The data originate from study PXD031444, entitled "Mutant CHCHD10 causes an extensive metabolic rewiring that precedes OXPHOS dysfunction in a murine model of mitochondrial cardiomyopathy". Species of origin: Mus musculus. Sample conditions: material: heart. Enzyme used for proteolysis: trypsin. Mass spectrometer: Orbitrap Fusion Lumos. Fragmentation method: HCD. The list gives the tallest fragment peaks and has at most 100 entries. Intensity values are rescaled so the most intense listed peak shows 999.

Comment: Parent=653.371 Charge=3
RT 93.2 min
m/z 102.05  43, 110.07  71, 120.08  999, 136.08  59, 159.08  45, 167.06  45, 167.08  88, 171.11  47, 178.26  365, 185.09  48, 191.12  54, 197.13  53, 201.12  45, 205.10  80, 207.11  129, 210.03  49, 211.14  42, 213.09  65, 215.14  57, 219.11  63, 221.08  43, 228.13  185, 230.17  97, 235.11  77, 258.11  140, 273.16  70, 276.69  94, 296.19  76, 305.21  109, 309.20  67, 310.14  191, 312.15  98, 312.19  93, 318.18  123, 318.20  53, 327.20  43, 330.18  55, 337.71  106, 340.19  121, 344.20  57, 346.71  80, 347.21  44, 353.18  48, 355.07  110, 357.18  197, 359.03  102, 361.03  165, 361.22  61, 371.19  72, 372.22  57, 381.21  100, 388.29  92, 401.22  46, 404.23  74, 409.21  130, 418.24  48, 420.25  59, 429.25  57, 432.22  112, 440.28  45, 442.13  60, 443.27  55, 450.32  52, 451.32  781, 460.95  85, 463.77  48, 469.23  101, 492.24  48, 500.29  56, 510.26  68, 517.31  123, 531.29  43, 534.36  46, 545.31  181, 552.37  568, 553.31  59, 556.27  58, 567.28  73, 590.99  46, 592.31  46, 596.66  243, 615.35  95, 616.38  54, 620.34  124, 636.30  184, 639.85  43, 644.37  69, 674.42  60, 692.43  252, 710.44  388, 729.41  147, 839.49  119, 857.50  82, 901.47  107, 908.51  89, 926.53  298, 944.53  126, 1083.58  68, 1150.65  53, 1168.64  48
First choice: LGFAGVVQEISFGTTK(+304.21) (99%)
Calculated monoisotopic mass: 1957.0845 Da
Intensity explained: 57%
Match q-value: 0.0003
Protein's organism: Mus musculus
Fragment assignments:
* 102.05 = Imm-E
* 120.08 = Imm-F
* 159.08 = int(GT)
* 171.11 = b2
* 191.12 = int(FA-CO)
* 201.12 = int(IS)
* 205.10 = int(GF)
* 207.11 = int(SF-CO)
* 219.11 = int(FA)
* 228.13 = int(VQ)
* 235.11 = int(SF)
* 258.11 = int(QE)
* 276.69 = y2++
* 305.21 = intact tag
* 318.18 = b3
* 318.20 = y3-H2O++
* 327.20 = int(VVQ)
* 346.71 = y4-H2O++
* 347.21 = y4-NH3++
* 353.18 = int(QEI-H2O)
* 357.18 = int(VQE)
* 371.19 = int(QEI)
* 420.25 = y5-H2O++
* 429.25 = y5++
* 451.32 = y1
* 463.77 = y6-H2O++
* 517.31 = a6
* 534.36 = y2-H2O
* 545.31 = b6
* 552.37 = y2
* 596.66 = y14+++
* 616.38 = a7
* 644.37 = b7
* 692.43 = y4-H2O
* 710.44 = y4
* 839.49 = y5-H2O
* 857.50 = y5
* 901.47 = b9
* 926.53 = y6-H2O
* 944.53 = y6
* 1083.58 = b11-H2O
* 1168.64 = y8-H2O